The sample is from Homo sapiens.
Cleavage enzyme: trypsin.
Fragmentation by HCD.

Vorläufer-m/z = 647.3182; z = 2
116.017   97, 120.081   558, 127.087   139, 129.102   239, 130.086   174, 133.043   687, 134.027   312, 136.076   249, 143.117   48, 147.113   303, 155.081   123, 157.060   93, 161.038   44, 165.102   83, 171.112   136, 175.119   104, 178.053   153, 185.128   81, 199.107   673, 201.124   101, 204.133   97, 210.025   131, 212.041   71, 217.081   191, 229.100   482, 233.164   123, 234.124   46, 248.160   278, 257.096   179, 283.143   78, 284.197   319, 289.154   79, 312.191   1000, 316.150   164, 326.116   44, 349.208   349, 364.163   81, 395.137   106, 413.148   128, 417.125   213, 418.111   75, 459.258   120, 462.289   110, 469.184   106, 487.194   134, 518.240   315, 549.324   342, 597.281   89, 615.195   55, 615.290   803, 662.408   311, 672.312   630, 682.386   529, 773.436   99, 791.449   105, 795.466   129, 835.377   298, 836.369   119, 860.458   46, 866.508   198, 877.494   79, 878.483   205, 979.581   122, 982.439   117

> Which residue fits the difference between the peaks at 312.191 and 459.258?
A difference of 147.067 is observed; it matches phenylalanine (F), residue mass 147.068.

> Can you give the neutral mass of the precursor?
1292.622 Da, which is the difference m/z − 1.00728 multiplied by 2.

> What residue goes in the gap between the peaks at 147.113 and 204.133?
A difference of 57.020 is observed; it matches glycine (G), residue mass 57.021.

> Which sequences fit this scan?
[Acetyl]-GVLFYGPPGC[Carbamidomethyl]GK
Conf.: 99%

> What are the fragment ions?
- b3, 312.191
- y6, 615.290
- immonium C(cam), 133.043
- b2, 199.107
- y7, 672.312
- immonium F, 120.081
- a3, 284.197
- y5, 518.240
- y1, 147.113
- y8, 835.377
- immonium Y, 136.076
- y1-H2O, 129.102
- y1-NH3, 130.086
- internal GP-CO, 127.087
- a2, 171.112
- internal GP, 155.081
- b4, 459.258
- y9, 982.439
- internal PPGC[Carbamidomethyl]G, 469.184
- y2, 204.133
- y3, 364.163

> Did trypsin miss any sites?
Zero.

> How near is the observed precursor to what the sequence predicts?
The deviation from the calculated m/z of 647.3184 is -0.4 ppm.

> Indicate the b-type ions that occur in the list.
b2, b3 and b4.